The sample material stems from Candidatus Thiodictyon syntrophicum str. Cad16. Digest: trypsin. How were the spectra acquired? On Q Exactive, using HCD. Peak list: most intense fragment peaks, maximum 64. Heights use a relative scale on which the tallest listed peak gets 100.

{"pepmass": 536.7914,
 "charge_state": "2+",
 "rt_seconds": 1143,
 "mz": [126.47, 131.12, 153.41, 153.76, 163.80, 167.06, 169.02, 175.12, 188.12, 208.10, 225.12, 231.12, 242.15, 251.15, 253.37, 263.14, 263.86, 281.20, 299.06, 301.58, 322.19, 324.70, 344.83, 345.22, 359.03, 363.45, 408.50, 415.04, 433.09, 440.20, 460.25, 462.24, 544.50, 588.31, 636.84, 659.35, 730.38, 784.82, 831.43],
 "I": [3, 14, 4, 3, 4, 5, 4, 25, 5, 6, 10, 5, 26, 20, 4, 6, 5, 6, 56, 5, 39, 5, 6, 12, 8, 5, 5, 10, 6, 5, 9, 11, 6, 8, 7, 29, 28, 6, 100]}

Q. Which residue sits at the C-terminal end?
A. The residue is arginine (R).

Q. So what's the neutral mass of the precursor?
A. Applying (m/z − 1.00728) × 2 yields 1071.568 Da.

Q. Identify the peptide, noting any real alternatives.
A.
  LQTAAQDAVR - 99%

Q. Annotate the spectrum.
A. y(1) at 175.12, y(3) at 345.22, y(4) at 460.25, y(5) at 588.31, y(6) at 659.35, y(7) at 730.38, y(8) at 831.43, b(2) at 242.15, b(2)-NH3 at 225.12

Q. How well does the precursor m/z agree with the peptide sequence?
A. Since the calculated m/z is 536.7909, the error works out to +0.9 ppm.